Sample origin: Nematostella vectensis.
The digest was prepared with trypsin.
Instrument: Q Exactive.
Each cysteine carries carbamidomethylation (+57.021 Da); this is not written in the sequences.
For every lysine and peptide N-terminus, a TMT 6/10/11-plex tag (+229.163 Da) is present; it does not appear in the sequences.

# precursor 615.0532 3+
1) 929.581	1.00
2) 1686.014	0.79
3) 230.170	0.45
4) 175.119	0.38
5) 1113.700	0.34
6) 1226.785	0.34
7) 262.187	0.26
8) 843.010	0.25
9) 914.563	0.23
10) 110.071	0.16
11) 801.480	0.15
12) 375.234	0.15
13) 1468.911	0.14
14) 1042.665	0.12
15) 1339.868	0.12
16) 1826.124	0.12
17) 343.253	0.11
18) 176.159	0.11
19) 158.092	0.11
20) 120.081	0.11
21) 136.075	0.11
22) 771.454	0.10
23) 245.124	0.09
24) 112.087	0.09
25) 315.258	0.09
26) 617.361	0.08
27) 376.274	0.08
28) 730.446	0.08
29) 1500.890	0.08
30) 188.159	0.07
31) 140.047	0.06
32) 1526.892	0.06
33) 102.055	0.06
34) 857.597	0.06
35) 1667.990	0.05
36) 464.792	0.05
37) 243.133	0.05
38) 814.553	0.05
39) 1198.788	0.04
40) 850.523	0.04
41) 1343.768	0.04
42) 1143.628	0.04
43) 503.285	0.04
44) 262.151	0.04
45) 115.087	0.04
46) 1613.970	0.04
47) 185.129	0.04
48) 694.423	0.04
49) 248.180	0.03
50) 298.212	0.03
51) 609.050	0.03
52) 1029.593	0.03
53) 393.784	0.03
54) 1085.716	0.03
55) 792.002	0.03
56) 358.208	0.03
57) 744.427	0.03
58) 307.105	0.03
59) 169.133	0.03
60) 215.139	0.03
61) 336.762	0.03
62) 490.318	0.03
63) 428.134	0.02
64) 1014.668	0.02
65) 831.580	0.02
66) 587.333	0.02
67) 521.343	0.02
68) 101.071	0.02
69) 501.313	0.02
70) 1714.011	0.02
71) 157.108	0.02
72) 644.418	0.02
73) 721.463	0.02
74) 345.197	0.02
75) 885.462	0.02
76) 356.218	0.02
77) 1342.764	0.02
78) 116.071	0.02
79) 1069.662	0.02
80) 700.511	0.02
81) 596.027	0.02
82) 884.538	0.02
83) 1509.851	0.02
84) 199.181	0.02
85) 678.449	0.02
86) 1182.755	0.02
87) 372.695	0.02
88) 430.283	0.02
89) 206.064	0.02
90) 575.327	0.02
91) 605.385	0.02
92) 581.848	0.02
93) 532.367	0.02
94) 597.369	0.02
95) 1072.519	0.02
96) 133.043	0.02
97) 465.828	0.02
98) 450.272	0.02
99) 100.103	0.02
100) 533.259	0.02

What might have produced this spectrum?
IKNDIALLELSR - confident, 99%

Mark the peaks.
929.58 b4
230.17 tag ion
175.12 y1
1113.70 b6
1226.79 b7
914.56 y8
801.48 y7
375.23 y3
1468.91 b9
1042.67 b5
1339.87 b8
343.25 b1
158.09 y1-NH3
245.12 y2-NH3
112.09 Imm-R-NH3
315.26 a1
617.36 y5
730.45 y6
1500.89 y11
102.06 Imm-E
243.13 LE internal
814.55 b3
1198.79 a7
1143.63 y10
262.15 y2
185.13 IA internal
298.21 IAL internal
609.05 precursor-H2O+++
1029.59 y9
358.21 y3-NH3
215.14 LE-CO internal
1014.67 a5
587.33 KND internal
157.11 y1-H2O
356.22 LLE internal
700.51 b2
605.39 b7-NH3++

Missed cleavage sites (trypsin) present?
Number missed: 1, directly after K2.

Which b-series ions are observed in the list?
b1, b2, b3, b4, b5, b6, b7, b8 and b9.